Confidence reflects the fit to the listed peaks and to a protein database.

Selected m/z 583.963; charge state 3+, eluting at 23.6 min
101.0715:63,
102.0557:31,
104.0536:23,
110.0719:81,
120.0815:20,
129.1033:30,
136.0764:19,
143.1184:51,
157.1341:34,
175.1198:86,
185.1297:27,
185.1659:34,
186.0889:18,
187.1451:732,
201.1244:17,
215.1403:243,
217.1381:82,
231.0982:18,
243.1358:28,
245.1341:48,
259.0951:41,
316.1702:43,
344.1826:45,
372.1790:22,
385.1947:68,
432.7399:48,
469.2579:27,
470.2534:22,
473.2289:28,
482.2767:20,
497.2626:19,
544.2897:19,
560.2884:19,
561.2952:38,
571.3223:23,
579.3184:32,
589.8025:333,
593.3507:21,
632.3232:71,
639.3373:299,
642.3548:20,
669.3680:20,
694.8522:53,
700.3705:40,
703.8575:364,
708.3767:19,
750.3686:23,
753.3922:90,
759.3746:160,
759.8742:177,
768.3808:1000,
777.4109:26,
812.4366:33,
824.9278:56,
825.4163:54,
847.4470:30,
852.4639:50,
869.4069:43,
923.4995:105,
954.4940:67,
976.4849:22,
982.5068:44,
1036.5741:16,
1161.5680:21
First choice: TLEEVGQEFGVTRER (good, 90%)
Modified residues: none; Monoisotopic mass: 1748.8693 Da; Share of listed intensity explained: 74%; Bond coverage: 9 of 14; Species: Acididesulfobacillus acetoxydans; Measured neutral mass: 1748.867 Da; Order not fixed by the main ion series: F9-E14
Fragment annotation: 101.07: imm(Q), 102.06: imm(E), 120.08: imm(F), 175.12: y1, 186.09: int. GQ, 187.15: a2, 201.12: int. VT, 215.14: b2, 231.10: int. EE-CO, 243.14: int. LE, 259.10: int. EE, 344.18: b3, 372.18: int. LEE, 432.74: y7^2, 473.23: b4, 497.26: y8^2, 544.29: y4-NH3, 561.30: y9^2, 589.80: y10^2, 639.34: y11^2, 694.85: y12-H2O^2, 703.86: y12^2, 759.37: y13-H2O^2, 759.87: y13-NH3^2, 768.38: y13^2, 824.93: y14^2, 847.45: y7-NH3, 976.48: y8-NH3, 1161.57: y10-NH3

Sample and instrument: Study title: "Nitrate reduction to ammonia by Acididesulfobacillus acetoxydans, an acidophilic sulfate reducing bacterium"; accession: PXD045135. The sample was taken from Acididesulfobacillus acetoxydans. Experimental condition: strain: DSM 29876; material: cells; medium: anoxic basal medium with glycerol and yeast extract; time: mid-exponential phase; treatment: nitrate as electron acceptor (20 mM nitrate). Digest: trypsin. How were the spectra acquired? On Orbitrap Exploris 480, using HCD.